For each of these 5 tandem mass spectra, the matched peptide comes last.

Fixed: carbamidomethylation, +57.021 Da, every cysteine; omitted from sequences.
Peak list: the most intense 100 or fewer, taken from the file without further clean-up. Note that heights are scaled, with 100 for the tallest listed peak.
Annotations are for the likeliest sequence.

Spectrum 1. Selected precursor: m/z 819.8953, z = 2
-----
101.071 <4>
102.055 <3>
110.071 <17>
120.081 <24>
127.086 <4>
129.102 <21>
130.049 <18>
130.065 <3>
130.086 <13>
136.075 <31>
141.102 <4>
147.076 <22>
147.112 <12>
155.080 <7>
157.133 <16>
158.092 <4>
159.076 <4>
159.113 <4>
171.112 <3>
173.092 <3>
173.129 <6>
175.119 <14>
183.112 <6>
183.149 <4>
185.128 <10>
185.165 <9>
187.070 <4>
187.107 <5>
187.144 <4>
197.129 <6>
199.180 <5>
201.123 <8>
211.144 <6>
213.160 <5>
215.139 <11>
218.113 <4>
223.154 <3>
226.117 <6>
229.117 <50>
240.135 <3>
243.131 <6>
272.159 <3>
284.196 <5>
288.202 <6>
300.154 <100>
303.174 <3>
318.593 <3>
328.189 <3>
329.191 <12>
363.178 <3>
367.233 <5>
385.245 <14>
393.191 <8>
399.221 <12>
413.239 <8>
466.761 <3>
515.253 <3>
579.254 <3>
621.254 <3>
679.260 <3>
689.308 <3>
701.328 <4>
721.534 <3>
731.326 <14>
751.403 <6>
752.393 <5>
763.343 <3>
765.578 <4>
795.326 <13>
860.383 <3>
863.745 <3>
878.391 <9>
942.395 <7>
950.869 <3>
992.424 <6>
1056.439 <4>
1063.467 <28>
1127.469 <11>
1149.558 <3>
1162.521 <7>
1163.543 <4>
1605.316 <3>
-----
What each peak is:
imm. E: 102.055
imm. F: 120.081
y1-NH3: 158.092
y1: 175.119
a2: 201.123
b2: 229.117
a3: 272.159
internal-AIV: 284.196
b3: 300.154
y3-CH4SO: 329.191
a4: 385.245
y3: 393.191
internal-DAIV: 399.221
b4: 413.239
y5-CH4SO: 515.253
y5: 579.254
y7-CH4SO: 731.326
y14^2: 763.343
y7: 795.326
y8: 942.395
y9: 1056.439
y10: 1127.469
Proposed peptide: LDAIVANFSEADAM(ox)R (confidence 0.99)
Matched intensity: 44%; Backbone bonds with an ion: 11 of 14; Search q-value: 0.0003; Precursor neutral mass: 1637.776 Da

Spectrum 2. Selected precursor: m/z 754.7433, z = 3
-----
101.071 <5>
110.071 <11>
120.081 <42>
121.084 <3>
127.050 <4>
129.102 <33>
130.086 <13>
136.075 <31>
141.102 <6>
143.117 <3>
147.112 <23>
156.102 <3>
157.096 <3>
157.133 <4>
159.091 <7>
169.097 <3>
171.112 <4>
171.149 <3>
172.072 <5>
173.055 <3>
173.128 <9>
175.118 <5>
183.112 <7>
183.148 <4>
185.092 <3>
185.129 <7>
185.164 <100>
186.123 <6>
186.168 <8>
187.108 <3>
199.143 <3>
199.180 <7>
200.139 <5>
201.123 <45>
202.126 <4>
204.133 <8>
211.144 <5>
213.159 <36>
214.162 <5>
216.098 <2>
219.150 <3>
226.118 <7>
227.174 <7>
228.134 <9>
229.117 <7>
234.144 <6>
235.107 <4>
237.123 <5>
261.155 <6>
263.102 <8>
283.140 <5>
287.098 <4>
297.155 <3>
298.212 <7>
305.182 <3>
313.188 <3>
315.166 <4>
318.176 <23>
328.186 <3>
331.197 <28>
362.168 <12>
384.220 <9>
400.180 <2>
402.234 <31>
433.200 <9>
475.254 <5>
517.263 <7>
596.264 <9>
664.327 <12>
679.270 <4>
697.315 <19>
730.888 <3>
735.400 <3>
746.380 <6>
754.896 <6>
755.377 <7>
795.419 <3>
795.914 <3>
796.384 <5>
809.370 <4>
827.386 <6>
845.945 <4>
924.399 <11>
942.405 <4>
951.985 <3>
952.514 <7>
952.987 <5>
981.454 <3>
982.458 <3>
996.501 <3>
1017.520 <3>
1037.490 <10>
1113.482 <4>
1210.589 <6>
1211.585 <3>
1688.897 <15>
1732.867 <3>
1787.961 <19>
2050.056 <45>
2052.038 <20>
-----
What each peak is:
imm. F: 120.081
imm. F+i: 121.084
y1-H2O: 129.102
y1-NH3: 130.086
imm. Y: 136.075
y1: 147.112
internal-IA-CO: 157.133
internal-VV-CO: 171.149
internal-GN: 172.072
internal-DG: 173.055
internal-VT-CO: 173.128
internal-VT-H2O: 183.112
internal-PI-CO: 183.148
internal-IA: 185.129
a2: 185.164
a2+i: 186.168
internal-VV: 199.143
internal-II-CO: 199.180
internal-VT: 201.123
internal-VT+i: 202.126
internal-PI: 211.144
b2: 213.159
b2+i: 214.162
internal-II: 227.174
internal-VE: 229.117
internal-FD-CO: 235.107
y2: 261.155
internal-FD: 263.102
internal-DGN: 287.098
internal-NVT-H2O: 297.155
internal-IIA: 298.212
internal-NVT: 315.166
y3: 318.176
internal-VVE: 328.186
internal-VFD: 362.168
y4: 433.200
b4: 475.254
y5: 596.264
y6: 697.315
y13^2: 730.888
y14^2: 795.419
y14^2+i: 795.914
y7: 796.384
y17^2: 951.985
y9: 981.454
y9+i: 982.458
y15: 1688.897
y16: 1787.961
y18: 2050.056
Proposed peptide: LVFDVVERPIIANVTYDGNK (confidence 0.99)
Matched intensity: 66%; Backbone bonds with an ion: 14 of 19; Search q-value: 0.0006; Precursor neutral mass: 2261.208 Da

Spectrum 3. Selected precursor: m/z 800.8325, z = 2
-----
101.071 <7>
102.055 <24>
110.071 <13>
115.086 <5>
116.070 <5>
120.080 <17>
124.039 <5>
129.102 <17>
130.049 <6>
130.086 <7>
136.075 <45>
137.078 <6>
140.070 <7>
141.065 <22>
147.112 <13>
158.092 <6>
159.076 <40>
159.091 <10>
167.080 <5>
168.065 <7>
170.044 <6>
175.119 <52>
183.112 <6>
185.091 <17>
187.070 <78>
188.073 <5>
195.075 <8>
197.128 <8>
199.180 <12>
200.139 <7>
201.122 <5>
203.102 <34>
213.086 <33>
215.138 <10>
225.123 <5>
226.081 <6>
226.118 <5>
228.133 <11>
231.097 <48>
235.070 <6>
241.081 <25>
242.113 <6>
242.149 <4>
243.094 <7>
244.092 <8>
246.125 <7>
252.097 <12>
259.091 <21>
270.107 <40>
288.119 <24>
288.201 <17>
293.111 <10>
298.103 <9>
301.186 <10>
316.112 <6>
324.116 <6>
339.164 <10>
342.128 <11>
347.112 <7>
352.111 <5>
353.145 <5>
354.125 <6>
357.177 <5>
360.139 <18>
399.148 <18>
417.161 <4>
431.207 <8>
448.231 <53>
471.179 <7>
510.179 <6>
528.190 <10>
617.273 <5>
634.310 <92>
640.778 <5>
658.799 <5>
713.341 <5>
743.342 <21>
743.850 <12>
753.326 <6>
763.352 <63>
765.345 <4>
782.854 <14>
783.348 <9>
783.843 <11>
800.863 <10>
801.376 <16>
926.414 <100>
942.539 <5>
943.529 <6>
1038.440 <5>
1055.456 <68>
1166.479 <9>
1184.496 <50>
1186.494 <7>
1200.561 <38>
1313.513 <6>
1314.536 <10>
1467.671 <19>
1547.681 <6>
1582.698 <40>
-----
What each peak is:
imm. E: 102.055
imm. Y: 136.075
imm. Y+i: 137.078
y1-NH3: 158.092
a2: 159.076
imm. W: 159.091
y1: 175.119
b2: 187.070
b2+i: 188.073
internal-ET-CO: 203.102
internal-ET-H2O: 213.086
internal-ET: 231.097
internal-EE-H2O: 241.081
internal-EE: 259.091
b3-H2O: 270.107
b3: 288.119
y2: 288.201
internal-EY: 293.111
internal-ETE-H2O: 342.128
internal-ETE: 360.139
b4-H2O: 399.148
b4: 417.161
y3-NH3: 431.207
y3: 448.231
b5-H2O: 528.190
y4: 634.310
y5: 763.352
y6: 926.414
y7: 1055.456
y8-H2O: 1166.479
y8: 1184.496
Proposed peptide: GETEEEYEWCLR (confidence 0.99)
Matched intensity: 62%; Backbone bonds with an ion: 10 of 11; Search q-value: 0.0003; Precursor neutral mass: 1599.650 Da

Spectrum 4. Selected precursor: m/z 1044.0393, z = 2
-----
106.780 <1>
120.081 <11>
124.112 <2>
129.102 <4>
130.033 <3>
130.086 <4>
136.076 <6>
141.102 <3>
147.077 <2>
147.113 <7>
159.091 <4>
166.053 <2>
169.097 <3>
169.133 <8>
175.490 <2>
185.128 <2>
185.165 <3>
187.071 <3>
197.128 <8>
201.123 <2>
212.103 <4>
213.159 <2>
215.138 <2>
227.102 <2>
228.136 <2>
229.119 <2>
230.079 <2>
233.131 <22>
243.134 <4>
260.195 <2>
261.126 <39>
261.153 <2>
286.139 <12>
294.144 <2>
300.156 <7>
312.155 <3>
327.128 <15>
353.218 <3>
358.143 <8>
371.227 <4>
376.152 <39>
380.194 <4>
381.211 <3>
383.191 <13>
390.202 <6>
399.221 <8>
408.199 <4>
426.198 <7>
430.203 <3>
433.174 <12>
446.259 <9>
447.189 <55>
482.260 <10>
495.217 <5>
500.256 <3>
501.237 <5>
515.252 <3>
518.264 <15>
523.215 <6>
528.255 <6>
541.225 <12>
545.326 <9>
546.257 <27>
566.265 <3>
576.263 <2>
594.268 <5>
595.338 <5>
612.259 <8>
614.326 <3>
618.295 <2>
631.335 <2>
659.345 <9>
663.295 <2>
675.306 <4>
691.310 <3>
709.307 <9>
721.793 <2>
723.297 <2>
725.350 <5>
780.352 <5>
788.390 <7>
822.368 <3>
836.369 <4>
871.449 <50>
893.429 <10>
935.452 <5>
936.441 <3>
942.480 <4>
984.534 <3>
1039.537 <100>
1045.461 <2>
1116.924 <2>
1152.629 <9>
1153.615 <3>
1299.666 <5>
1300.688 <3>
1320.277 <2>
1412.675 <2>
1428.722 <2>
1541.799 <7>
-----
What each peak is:
imm. F: 120.081
y1-H2O: 129.102
y1-NH3: 130.086
internal-PA-CO: 141.102
y1: 147.113
internal-PA: 169.097
internal-AI: 185.128
internal-VI-CO: 185.165
internal-DA: 187.071
b2-CH4SO: 197.128
internal-LD-CO: 201.123
internal-PN: 212.103
internal-VI: 213.159
internal-IE-CO: 215.138
internal-LD: 229.119
a2: 233.131
internal-IE: 243.134
y2: 260.195
b2: 261.126
internal-DAV: 286.139
internal-LDA: 300.156
b3-CH4SO: 312.155
internal-PND: 327.128
b3-H2O: 358.143
b3: 376.152
internal-PAPN: 380.194
b4-CH4SO: 383.191
internal-IEF: 390.202
internal-LDAV: 399.221
internal-PNDV: 426.198
y4: 446.259
b4: 447.189
b5-CH4SO: 482.260
internal-PAPND: 495.217
a5: 518.264
internal-PNDVD: 541.225
y5: 545.326
b5: 546.257
internal-PNDVDA: 612.259
b6: 659.345
b7: 788.390
y8: 871.449
b8: 935.452
y9: 942.480
b9-CH4SO: 984.534
y10: 1039.537
y11: 1152.629
y13: 1428.722
y14: 1541.799
Proposed peptide: M(ox)LDAVIEFLPAPNDVDAIK (confidence 0.99)
Matched intensity: 77%; Backbone bonds with an ion: 14 of 18; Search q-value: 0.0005; Precursor neutral mass: 2086.064 Da

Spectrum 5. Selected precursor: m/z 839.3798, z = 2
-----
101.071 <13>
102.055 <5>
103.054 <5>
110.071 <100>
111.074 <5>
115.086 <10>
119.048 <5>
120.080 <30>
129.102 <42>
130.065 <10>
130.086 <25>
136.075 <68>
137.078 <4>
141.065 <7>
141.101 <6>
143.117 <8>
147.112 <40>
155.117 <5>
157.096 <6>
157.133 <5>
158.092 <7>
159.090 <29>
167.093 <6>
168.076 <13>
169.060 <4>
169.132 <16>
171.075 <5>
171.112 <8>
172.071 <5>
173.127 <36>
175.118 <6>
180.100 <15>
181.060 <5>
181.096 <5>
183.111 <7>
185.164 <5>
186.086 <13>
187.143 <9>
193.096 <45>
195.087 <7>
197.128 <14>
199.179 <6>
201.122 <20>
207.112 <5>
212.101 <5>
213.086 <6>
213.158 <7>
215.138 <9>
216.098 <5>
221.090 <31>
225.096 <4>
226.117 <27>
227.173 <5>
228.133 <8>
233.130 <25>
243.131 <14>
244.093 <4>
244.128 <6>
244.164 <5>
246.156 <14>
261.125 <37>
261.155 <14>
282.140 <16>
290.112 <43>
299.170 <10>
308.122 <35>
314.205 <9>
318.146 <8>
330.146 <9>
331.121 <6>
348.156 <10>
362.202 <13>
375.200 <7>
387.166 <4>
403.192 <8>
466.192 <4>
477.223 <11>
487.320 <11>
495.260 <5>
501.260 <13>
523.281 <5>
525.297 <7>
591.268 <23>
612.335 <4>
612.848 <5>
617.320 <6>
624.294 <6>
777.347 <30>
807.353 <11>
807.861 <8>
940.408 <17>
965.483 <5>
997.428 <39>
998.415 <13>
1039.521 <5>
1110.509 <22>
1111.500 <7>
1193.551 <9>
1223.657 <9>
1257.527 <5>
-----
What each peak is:
y1-H2O: 129.102
y1-NH3: 130.086
imm. Y: 136.075
imm. Y+i: 137.078
y1: 147.112
imm. W: 159.090
a2: 193.096
b2: 221.090
y2-NH3: 244.128
y2: 261.155
b3-H2O: 290.112
b3: 308.122
internal-M(ox)LG: 318.146
internal-SIM(ox)-H2O: 330.146
internal-NDT: 331.121
internal-SIM(ox): 348.156
y3: 362.202
b4-H2O: 403.192
y4: 477.223
y5: 591.268
b6-CH4SO: 617.320
y6: 777.347
y7: 940.408
y8: 997.428
y9: 1110.509
y10-CH4SO: 1193.551
Proposed peptide: GYSIM(ox)LGYWNDTNK (confidence 0.99)
Matched intensity: 43%; Backbone bonds with an ion: 11 of 13; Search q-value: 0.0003; Precursor neutral mass: 1676.745 Da

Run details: Proteins were digested with trypsin. The experiment used Q Exactive as its mass spectrometer. Fragments with a clear isotope pattern were recalculated as singly charged ions.